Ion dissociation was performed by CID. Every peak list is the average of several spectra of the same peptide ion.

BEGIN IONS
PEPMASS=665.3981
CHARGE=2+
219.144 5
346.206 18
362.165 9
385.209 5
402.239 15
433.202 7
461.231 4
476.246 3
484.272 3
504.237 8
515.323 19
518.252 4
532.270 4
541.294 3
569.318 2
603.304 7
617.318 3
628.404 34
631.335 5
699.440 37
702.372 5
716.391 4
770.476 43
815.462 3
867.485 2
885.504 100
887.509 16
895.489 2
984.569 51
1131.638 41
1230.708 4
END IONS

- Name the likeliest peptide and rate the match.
  VVFVDAALLGVAR (0.99)

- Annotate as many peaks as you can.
  402.239 = y4, 515.323 = y5, 628.404 = y6, 699.440 = y7, 770.476 = y8, 885.504 = y9, 984.569 = y10, 1131.638 = y11, 1230.708 = y12, 346.206 = b3, 631.335 = b6, 702.372 = b7, 815.462 = b8, 385.209 = y4-NH3, 867.485 = y9-H2O, 484.272 = y10-NH3²⁺, 362.165 = internal FVD, 433.202 = internal FVDA, 461.231 = internal VFVD

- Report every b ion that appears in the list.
  b3, b6, b7 and b8.